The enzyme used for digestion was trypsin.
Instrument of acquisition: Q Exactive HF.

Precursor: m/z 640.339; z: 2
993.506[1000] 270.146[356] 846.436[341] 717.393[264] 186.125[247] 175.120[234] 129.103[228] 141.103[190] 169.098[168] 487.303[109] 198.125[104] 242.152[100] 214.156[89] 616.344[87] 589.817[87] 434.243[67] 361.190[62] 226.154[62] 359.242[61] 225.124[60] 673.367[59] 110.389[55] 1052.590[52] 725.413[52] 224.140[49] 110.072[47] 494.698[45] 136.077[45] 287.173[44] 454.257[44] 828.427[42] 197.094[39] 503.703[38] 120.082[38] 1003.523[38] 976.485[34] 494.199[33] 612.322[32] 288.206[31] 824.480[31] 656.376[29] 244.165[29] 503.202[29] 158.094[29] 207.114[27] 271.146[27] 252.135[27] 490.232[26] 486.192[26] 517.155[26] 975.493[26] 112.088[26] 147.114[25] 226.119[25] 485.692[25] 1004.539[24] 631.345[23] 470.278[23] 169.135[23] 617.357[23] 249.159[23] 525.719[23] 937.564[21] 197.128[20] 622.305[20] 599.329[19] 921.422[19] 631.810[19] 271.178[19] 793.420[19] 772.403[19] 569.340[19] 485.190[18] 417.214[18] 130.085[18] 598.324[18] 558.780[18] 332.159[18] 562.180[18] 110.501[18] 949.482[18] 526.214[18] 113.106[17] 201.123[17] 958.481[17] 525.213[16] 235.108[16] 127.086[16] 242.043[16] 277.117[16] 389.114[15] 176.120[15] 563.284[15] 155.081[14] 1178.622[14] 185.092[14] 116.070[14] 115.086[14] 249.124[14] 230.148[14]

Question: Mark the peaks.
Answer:
- y8, 993.506
- b2-NH3, 270.146
- y7, 846.436
- y6, 717.393
- y1, 175.120
- y4, 487.303
- y5, 616.344
- y9++, 589.817
- b3, 434.243
- y3, 359.242
- b2, 287.173
- y7-H2O, 828.427
- imm F, 120.082
- y8-NH3, 976.485
- y2, 288.206
- y1-NH3, 158.094
- y8-H2O, 975.493
- imm R-NH3, 112.088
- y4-NH3, 470.278
- y2-NH3, 271.178
- b3-NH3, 417.214
- b4, 563.284
- y9, 1178.622

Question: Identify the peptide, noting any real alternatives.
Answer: TK[Carbamidomethyl]FETEQALR
Confidence in the match: 0.90